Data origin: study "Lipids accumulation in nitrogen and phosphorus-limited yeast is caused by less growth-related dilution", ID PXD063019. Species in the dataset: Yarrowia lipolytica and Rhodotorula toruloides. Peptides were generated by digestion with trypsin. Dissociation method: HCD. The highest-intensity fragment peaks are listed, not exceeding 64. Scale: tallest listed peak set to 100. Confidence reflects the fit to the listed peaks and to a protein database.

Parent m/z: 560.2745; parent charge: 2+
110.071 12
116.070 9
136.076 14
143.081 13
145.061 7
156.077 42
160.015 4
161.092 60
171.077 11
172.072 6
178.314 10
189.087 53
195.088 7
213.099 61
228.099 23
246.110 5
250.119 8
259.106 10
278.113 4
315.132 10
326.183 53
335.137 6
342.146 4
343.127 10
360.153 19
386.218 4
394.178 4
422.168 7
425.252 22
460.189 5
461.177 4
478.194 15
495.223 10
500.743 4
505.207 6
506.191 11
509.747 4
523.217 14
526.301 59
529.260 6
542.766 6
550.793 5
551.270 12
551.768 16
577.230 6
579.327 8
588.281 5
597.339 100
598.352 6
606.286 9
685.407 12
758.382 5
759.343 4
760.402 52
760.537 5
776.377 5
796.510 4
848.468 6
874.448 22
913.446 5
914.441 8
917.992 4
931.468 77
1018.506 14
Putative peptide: TSGNYATVIGH
Confidence: near certain
Modifications: none | Monoisotopic mass: 1118.5356 Da | Precursor error: -1.1 ppm | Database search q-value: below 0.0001 | Peptide ends: one end was not made by the enzyme
Ions assigned:
110.071 12 immonium H
116.070 9 none
136.076 14 immonium Y
143.081 13 none
145.061 7 int. SG
156.077 42 y_1
160.015 4 none
161.092 60 a_2
171.077 11 b_2-18
172.072 6 int. GN
178.314 10 none
189.087 53 b_2
195.088 7 y_2-18
213.099 61 y_2
228.099 23 b_3-18
246.110 5 b_3
250.119 8 int. NY-28
259.106 10 int. SGN
278.113 4 int. NY
315.132 10 none
326.183 53 y_3
335.137 6 int. GNY
342.146 4 b_4-18
343.127 10 b_4-17
360.153 19 b_4
386.218 4 none
394.178 4 none
422.168 7 int. SGNY
425.252 22 y_4
460.189 5 none
461.177 4 none
478.194 15 none
495.223 10 a_5
500.743 4 y_10-18^2+
505.207 6 b_5-18
506.191 11 b_5-17
509.747 4 none
523.217 14 b_5
526.301 59 y_5
529.260 6 none
542.766 6 none
550.793 5 none
551.270 12 precursor-18^2+
551.768 16 precursor-17^2+
577.230 6 b_6-17
579.327 8 y_6-18
588.281 5 none
597.339 100 y_6
598.352 6 none
606.286 9 none
685.407 12 none
758.382 5 none
759.343 4 none
760.402 52 y_7
760.537 5 none
776.377 5 none
796.510 4 none
848.468 6 none
874.448 22 y_8
913.446 5 none
914.441 8 y_9-17
917.992 4 none
931.468 77 y_9
1018.506 14 y_10